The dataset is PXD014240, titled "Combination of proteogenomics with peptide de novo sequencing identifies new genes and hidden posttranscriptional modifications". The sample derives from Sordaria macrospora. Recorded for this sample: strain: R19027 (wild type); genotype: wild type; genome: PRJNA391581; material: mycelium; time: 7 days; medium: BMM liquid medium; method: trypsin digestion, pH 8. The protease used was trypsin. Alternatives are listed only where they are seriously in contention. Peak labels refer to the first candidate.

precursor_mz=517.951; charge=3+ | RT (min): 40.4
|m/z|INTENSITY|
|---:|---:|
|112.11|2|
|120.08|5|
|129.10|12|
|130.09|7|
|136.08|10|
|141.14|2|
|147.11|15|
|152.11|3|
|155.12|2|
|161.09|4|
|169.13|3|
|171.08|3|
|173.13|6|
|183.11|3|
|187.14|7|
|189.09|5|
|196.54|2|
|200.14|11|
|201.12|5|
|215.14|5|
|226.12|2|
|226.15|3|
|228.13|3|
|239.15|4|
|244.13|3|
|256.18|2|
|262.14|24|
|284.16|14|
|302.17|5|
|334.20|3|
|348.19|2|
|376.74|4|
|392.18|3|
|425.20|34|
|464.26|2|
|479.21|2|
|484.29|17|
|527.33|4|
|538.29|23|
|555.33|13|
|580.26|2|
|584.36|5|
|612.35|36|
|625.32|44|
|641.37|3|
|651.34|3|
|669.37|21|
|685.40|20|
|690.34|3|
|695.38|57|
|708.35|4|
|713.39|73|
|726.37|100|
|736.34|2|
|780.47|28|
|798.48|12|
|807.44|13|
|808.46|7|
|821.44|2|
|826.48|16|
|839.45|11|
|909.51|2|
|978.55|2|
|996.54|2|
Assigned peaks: 120.08 b2-NH3(2+), 129.10 y1-H2O, 130.09 y1-NH3, 136.08 immonium Y, 147.11 y1, 161.09 int. TS-CO, 171.08 int. TS-H2O, 173.13 int. SL-CO, 183.11 int. SL-H2O, 187.14 int. TI-CO, 189.09 int. TS, 201.12 int. SL, 215.14 int. TI, 239.15 b2-NH3, 244.13 y2-H2O, 256.18 b2, 262.14 y2, 284.16 int. ITS-H2O, 302.17 int. ITS, 348.19 b7-H2O(2+), 392.18 int. LYD, 425.20 y3, 464.26 b9(2+), 479.21 int. SLYD, 484.29 b4, 527.33 a5, 538.29 y4, 555.33 b5, 612.35 b6, 625.32 y5, 685.40 a7, 695.38 b7-H2O, 708.35 y6-H2O, 713.39 b7, 726.37 y6, 798.48 a8, 808.46 b8-H2O, 821.44 y7-H2O, 826.48 b8, 839.45 y7, 909.51 b9-H2O, 996.54 b10-H2O
Assignment: VRVEAGTITSLYDK (prob. 99%)
Mods: none
Elemental formula: C68H114N18O23
Monoisotopic mass: 1550.8304 Da
Bonds covered: 11 of 13
Source protein: Alpha-mannosidase (SMACR_00353, A0A8S8ZHH8)
Species: Sordaria macrospora
Order taken from the database: V1-R2, V3-E4